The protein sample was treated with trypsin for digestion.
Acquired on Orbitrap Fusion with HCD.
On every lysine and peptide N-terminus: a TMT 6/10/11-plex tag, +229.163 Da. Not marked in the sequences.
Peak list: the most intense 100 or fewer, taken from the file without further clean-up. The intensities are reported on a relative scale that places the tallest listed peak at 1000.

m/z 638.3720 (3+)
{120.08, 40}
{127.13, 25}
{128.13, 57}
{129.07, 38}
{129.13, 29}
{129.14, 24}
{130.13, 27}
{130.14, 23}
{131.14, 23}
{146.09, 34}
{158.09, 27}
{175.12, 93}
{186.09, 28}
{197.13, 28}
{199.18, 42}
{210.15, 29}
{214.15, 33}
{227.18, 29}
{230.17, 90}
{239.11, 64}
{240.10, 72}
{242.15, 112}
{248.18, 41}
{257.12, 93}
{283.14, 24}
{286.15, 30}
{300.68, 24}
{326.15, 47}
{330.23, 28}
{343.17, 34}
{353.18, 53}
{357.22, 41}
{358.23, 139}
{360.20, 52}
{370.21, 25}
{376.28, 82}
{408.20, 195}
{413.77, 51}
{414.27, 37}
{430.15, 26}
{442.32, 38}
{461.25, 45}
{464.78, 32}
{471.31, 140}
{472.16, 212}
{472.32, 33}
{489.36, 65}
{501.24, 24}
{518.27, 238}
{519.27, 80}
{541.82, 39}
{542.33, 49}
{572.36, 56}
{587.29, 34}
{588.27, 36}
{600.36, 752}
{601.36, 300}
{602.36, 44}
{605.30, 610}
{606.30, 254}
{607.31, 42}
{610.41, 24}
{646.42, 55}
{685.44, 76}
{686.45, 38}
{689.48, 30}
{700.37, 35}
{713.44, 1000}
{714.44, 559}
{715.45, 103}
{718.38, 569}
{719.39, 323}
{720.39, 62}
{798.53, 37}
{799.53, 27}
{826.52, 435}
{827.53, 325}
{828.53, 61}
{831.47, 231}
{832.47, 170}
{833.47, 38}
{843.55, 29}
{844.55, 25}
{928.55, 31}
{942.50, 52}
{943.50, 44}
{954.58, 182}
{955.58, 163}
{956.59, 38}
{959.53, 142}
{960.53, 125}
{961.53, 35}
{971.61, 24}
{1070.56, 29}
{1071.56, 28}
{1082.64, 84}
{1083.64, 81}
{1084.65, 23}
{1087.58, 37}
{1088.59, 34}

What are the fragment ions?
175.12 y1, 360.20 y3, 461.25 y4, 518.27 y5, 605.30 y6, 718.38 y7, 831.47 y8, 959.53 y9, 1087.58 y10, 358.23 b1, 471.31 b2, 600.36 b3, 713.44 b4, 826.52 b5, 954.58 b6, 1082.64 b7, 158.09 y1-NH3, 286.15 y2-NH3, 343.17 y3-NH3, 501.24 y5-NH3, 587.29 y6-H2O, 588.27 y6-NH3, 700.37 y7-H2O, 942.50 y9-NH3, 1070.56 y10-NH3, 330.23 a1, 572.36 a3, 685.44 a4, 798.53 a5, 186.09 internal GQ, 199.18 internal LL-CO, 214.15 internal LQ-CO, 227.18 internal LL, 242.15 internal LQ, 257.12 internal QQ, 370.21 internal LQQ, 230.17 intact tag, 127.13 reporter ion, 128.13 reporter ion, 129.13 reporter ion, 129.14 reporter ion, 130.13 reporter ion, 130.14 reporter ion, 131.14 reporter ion, 472.32 b2 M+1, 519.27 y5 M+1, 601.36 b3 M+1, 602.36 b3 M+2, 606.30 y6 M+1, 607.31 y6 M+2, 686.45 a4 M+1, 714.44 b4 M+1, 715.45 b4 M+2, 719.39 y7 M+1, 720.39 y7 M+2, 799.53 a5 M+1, 827.53 b5 M+1, 828.53 b5 M+2, 832.47 y8 M+1, 833.47 y8 M+2, 943.50 y9-NH3 M+1, 955.58 b6 M+1, 956.59 b6 M+2, 960.53 y9 M+1, 961.53 y9 M+2, 1071.56 y10-NH3 M+1, 1083.64 b7 M+1, 1084.65 b7 M+2, 1088.59 y10 M+1

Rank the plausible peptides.
1) QLELLQQLISGTGQR, probability 0.99

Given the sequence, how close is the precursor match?
The m/z should be 638.3721 in theory, so the error is -0.2 ppm.

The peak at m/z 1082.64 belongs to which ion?
m/z 1082.64, ion b7, the first 7 residues (QLELLQQ), charge 1+.